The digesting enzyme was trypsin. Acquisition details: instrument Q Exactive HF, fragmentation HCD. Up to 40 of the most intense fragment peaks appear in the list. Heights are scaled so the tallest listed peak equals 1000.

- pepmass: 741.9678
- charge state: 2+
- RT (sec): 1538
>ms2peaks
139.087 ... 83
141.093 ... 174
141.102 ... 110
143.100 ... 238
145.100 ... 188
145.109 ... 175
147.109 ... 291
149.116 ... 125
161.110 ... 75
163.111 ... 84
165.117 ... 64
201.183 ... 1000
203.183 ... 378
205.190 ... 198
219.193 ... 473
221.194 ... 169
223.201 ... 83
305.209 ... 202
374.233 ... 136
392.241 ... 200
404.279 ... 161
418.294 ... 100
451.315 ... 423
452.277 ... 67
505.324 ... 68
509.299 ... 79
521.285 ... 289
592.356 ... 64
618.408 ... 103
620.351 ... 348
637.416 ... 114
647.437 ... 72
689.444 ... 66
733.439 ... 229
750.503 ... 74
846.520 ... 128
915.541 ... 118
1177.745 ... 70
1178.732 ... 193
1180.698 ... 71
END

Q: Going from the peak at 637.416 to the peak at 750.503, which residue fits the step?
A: Delta = 113.087; match: leucine or isoleucine (L/I) (residue mass 113.084).

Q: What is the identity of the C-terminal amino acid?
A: Residue: lysine (K).

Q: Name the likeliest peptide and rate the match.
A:
  (itraq8)-SEVILSVK(itraq8), 99%

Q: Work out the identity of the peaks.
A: 451.315 is y1, 620.351 is b3, 521.285 is b2, 733.439 is b4, 305.209 is tag ion, 392.241 is b1, 846.520 is b5, 915.541 is b6-H2O, 637.416 is y3, 750.503 is y4, 592.356 is a3

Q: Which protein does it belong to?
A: ABC-transporter ATP-binding protein (MAE_23080, B0JGC5), residues 2 to 9.

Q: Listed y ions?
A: y1, y3 and y4.